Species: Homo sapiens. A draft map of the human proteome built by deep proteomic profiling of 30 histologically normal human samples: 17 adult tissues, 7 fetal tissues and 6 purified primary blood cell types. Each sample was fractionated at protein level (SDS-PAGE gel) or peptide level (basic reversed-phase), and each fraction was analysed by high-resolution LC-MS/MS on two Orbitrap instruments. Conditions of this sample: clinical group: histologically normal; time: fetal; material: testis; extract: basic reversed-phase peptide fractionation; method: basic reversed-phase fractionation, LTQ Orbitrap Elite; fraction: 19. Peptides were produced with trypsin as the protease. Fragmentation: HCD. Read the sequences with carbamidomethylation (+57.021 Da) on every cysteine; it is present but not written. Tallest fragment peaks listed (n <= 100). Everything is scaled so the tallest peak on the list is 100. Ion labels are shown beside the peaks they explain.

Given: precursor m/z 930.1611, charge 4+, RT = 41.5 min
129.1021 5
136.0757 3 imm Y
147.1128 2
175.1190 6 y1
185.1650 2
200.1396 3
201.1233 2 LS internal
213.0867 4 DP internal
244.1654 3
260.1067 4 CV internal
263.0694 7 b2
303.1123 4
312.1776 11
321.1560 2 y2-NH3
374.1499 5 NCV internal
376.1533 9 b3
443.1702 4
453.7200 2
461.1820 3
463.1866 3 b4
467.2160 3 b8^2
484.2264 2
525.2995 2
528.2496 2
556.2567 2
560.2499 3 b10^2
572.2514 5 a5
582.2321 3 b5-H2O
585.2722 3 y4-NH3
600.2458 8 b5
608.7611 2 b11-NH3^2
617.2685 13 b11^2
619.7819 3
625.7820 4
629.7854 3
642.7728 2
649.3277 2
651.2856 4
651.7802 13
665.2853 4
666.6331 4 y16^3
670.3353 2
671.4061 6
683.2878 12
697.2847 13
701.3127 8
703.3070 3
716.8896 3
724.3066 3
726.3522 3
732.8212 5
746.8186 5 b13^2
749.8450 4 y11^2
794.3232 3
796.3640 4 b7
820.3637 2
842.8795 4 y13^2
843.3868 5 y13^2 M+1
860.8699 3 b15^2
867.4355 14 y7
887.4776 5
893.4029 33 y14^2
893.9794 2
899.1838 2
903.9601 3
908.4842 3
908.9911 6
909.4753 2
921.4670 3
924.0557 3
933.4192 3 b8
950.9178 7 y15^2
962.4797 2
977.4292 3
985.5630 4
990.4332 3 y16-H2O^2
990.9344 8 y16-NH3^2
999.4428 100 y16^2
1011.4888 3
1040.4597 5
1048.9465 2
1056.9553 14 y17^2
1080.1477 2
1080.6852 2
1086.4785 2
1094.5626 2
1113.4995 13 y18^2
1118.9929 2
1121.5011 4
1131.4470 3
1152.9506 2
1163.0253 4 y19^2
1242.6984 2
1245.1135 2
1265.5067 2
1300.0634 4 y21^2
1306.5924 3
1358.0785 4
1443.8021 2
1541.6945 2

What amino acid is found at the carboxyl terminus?
Arginine (R).

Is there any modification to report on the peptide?
Yes - oxidation on M1.

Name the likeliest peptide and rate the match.
* M[Oxidation]DLSHPVHADNCVLDPDTGECWREPPAYTYR (prob. 0.99)
Likely interfering peptide: AKTGGAYGEDLGADYNLSQVCDGKVSVHVIEGDHR, charge 4, m/z 930.20; its peaks: 200.1396 [b2], 312.1776 [y2], 484.2264 [y4], 649.3277 [b7], 726.3522 [y6], 962.4797 [y8], 1306.5924 [b14]